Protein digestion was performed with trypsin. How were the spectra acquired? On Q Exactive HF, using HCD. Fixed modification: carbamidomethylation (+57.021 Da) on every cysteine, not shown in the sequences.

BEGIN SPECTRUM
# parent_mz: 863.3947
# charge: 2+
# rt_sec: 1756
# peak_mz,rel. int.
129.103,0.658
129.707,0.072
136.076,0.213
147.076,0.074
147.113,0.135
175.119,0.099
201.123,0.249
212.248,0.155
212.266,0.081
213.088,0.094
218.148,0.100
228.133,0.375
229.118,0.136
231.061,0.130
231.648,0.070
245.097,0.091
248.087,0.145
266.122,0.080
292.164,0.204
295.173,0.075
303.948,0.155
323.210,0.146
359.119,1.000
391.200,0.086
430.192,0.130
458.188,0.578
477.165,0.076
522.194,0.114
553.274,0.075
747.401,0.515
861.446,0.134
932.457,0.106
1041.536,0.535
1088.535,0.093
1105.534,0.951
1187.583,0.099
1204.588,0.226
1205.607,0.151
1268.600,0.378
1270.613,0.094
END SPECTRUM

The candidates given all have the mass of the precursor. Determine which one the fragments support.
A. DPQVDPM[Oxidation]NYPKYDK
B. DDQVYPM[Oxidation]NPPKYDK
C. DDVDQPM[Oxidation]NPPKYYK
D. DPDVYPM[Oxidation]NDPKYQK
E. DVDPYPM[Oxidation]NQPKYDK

Candidate B, DDQVYPM[Oxidation]NPPKYDK. b and y ions matched: 2 for A, 9 for B, 2 for C, 2 for D and 1 for E.

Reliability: 99%
Annotated peaks: 129.103 -> y1-H2O | 136.076 -> immonium Y | 147.113 -> y1 | 228.133 -> QV internal | 231.061 -> b2 | 245.097 -> PM[Oxidation] internal | 292.164 -> KY internal | 323.210 -> PPK internal | 359.119 -> b3 | 391.200 -> QVY internal | 430.192 -> a4 | 458.188 -> b4 | 553.274 -> y9 2+ | 747.401 -> y6 | 861.446 -> y7 | 1041.536 -> y9-CH4SO | 1105.534 -> y9 | 1268.600 -> y10